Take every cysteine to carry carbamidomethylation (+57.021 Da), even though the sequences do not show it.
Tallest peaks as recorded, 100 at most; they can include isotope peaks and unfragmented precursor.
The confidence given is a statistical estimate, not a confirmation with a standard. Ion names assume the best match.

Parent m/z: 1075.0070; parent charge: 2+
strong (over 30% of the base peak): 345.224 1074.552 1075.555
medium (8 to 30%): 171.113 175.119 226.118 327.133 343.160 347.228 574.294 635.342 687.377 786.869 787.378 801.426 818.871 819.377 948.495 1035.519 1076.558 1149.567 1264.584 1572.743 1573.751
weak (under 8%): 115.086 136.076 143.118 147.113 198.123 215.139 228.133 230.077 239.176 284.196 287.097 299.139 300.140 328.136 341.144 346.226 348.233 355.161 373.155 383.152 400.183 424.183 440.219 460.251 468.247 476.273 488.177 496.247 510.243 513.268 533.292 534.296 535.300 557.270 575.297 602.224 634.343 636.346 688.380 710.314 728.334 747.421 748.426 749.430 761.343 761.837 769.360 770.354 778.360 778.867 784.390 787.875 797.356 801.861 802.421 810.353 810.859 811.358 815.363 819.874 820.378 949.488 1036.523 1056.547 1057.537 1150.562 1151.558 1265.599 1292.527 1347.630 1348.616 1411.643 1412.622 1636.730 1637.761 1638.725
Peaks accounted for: 143.118 -> a2 | 171.113 -> b2 | 175.119 -> y1 | 198.123 -> PQ-CO internal | 226.118 -> PQ internal | 228.133 -> IN internal | 230.077 -> ND internal | 284.196 -> b3 | 287.097 -> NDG internal | 341.144 -> DPQ internal | 343.160 -> IND internal | 345.224 -> y3 | 346.226 -> y3 iso1 | 373.155 -> PQM[+15.9949] internal | 400.183 -> INDG internal | 460.251 -> y4 | 488.177 -> DPQM[+15.9949] internal | 496.247 -> b5-NH3 | 513.268 -> b5 | 557.270 -> y5-NH3 | 574.294 -> y5 | 575.297 -> y5 iso1 | 602.224 -> PQM[+15.9949]DN internal | 687.377 -> y6 | 688.380 -> y6 iso1 | 761.343 -> y13-H2O^2 | 770.354 -> y13^2 | 784.390 -> y7-NH3 | 786.869 -> y14-CH4SO^2 | 787.378 -> y14-CH4SO^2 iso1 | 787.875 -> y14-CH4SO^2 iso2 | 801.426 -> y7 | 810.353 -> y14-NH3^2 | 810.859 -> y14-NH3^2 iso1 | 811.358 -> y14-NH3^2 iso2 | 818.871 -> y14^2 | 819.377 -> y14^2 iso1 | 819.874 -> y14^2 iso2 | 820.378 -> y14^2 iso3 | 948.495 -> y8 | 1035.519 -> y9 | 1036.523 -> y9 iso1 | 1149.567 -> y10 | 1150.562 -> y10 iso1 | 1151.558 -> y10 iso2 | 1264.584 -> y11 | 1265.599 -> y11 iso1 | 1347.630 -> y12-CH4SO | 1411.643 -> y12 | 1572.743 -> y14-CH4SO | 1573.751 -> y14-CH4SO iso1 | 1636.730 -> y14
Peptide: GLINDPQM[+15.9949]DNSFNINDGLR
Estimated probability: 0.99
Alternative assignments: none
Chemical formula: C89H141N27O33S | Calculated monoisotopic mass: 2147.9906 Da | Bonds covered: 15 of 18 | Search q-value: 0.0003

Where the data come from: Digestion enzyme: trypsin. The instrument in this experiment was Q Exactive; ions were fragmented by HCD.